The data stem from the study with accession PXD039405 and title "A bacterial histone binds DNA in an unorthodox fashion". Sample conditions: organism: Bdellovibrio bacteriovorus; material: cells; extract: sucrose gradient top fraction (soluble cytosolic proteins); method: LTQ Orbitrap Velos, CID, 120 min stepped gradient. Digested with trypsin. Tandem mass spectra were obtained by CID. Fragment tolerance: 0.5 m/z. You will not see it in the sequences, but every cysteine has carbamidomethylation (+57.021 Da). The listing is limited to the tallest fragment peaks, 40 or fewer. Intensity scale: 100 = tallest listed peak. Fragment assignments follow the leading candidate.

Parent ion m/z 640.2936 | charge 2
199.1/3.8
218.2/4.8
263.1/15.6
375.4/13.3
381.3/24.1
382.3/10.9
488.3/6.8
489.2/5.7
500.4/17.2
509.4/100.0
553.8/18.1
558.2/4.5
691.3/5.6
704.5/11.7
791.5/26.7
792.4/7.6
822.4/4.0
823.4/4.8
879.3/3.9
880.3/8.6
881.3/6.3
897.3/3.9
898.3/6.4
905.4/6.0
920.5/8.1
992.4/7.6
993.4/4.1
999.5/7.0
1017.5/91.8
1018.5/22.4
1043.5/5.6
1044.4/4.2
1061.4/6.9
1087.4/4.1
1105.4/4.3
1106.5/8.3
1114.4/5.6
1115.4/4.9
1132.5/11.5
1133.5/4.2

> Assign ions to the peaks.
{"y_3 +TVR": 375.4, "y_4 +L": 488.3, "y_6 +DT": 704.5, "y_7 +S": 791.5, "y_8 +E": 920.5, "y_9 +P": 1017.5, "y_9^2": 509.4, "y_10 +D": 1132.5, "b_2 +M(ox)D": 263.1, "b_4 +PE": 489.2, "b_6 +SD": 691.3, "b_8 +TL": 905.4, "b_10 +TV": 1105.4, "y_9-18": 999.5, "y_9-18^2": 500.4, "b_5-18": 558.2, "b_10-18": 1087.4, "y_9 13C": 1018.5, "y_10 13C": 1133.5}

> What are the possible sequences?
- M(ox)DPESDTLTVR, secure

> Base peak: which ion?
The peak at m/z 509.4 is the ion y_9^2, which here means the last 9 residues (PESDTLTVR), charge 2+.

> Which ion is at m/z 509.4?
m/z: 509.4 | Ion: y_9^2 | Description: the last 9 residues (PESDTLTVR), charge 2+

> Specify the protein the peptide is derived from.
Cis/trans isomerase (cti, Q6MMH8, Bdellovibrio bacteriovorus), residues 708 to 718.